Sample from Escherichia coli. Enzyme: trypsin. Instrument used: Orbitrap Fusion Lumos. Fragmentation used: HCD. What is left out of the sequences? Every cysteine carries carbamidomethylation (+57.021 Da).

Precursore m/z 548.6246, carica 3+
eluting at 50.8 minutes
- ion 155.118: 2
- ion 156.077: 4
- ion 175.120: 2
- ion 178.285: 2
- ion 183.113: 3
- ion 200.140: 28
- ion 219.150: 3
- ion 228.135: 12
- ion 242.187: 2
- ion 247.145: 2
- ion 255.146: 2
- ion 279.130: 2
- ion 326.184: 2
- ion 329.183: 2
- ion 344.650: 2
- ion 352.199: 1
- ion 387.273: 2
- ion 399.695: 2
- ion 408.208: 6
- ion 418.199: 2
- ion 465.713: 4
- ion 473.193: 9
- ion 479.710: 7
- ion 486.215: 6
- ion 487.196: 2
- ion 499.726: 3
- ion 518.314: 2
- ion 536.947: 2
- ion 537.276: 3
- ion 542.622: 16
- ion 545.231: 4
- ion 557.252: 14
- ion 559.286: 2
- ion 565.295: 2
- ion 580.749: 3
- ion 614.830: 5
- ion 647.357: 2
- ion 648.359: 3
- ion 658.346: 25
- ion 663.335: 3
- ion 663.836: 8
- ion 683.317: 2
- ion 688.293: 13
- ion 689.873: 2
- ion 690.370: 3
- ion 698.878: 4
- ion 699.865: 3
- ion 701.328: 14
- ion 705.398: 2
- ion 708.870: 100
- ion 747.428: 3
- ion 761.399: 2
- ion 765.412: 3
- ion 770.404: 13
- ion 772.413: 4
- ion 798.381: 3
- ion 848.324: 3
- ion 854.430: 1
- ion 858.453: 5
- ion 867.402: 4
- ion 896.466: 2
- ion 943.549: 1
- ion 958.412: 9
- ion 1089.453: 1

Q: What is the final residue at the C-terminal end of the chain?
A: Arginine (R).

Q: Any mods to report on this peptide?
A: No, none to report.

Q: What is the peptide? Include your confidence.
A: NLTSVRDPNEMLVR (confidence 0.99)

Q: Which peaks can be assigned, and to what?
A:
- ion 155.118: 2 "n/a"
- ion 156.077: 4 "n/a"
- ion 175.120: 2 "y1"
- ion 178.285: 2 "n/a"
- ion 183.113: 3 "n/a"
- ion 200.140: 28 "a2"
- ion 219.150: 3 "n/a"
- ion 228.135: 12 "b2"
- ion 242.187: 2 "n/a"
- ion 247.145: 2 "n/a"
- ion 255.146: 2 "n/a"
- ion 279.130: 2 "n/a"
- ion 326.184: 2 "n/a"
- ion 329.183: 2 "b3"
- ion 344.650: 2 "n/a"
- ion 352.199: 1 "n/a"
- ion 387.273: 2 "y3"
- ion 399.695: 2 "n/a"
- ion 408.208: 6 "n/a"
- ion 418.199: 2 "n/a"
- ion 465.713: 4 "n/a"
- ion 473.193: 9 "n/a"
- ion 479.710: 7 "n/a"
- ion 486.215: 6 "n/a"
- ion 487.196: 2 "n/a"
- ion 499.726: 3 "n/a"
- ion 518.314: 2 "y4"
- ion 536.947: 2 "n/a"
- ion 537.276: 3 "n/a"
- ion 542.622: 16 "precursor-H2O 3+"
- ion 545.231: 4 "n/a"
- ion 557.252: 14 "n/a"
- ion 559.286: 2 "n/a"
- ion 565.295: 2 "y9 2+"
- ion 580.749: 3 "n/a"
- ion 614.830: 5 "y10 2+"
- ion 647.357: 2 "y5"
- ion 648.359: 3 "n/a"
- ion 658.346: 25 "y11 2+"
- ion 663.335: 3 "n/a"
- ion 663.836: 8 "n/a"
- ion 683.317: 2 "n/a"
- ion 688.293: 13 "n/a"
- ion 689.873: 2 "n/a"
- ion 690.370: 3 "n/a"
- ion 698.878: 4 "n/a"
- ion 699.865: 3 "y12-H2O 2+"
- ion 701.328: 14 "n/a"
- ion 705.398: 2 "n/a"
- ion 708.870: 100 "y12 2+"
- ion 747.428: 3 "n/a"
- ion 761.399: 2 "y6"
- ion 765.412: 3 "y13 2+"
- ion 770.404: 13 "n/a"
- ion 772.413: 4 "n/a"
- ion 798.381: 3 "n/a"
- ion 848.324: 3 "n/a"
- ion 854.430: 1 "n/a"
- ion 858.453: 5 "y7"
- ion 867.402: 4 "n/a"
- ion 896.466: 2 "n/a"
- ion 943.549: 1 "n/a"
- ion 958.412: 9 "n/a"
- ion 1089.453: 1 "n/a"

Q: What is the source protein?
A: Ribosomal RNA small subunit methyltransferase G (rsmG, P0A6U7), residues 39 to 52.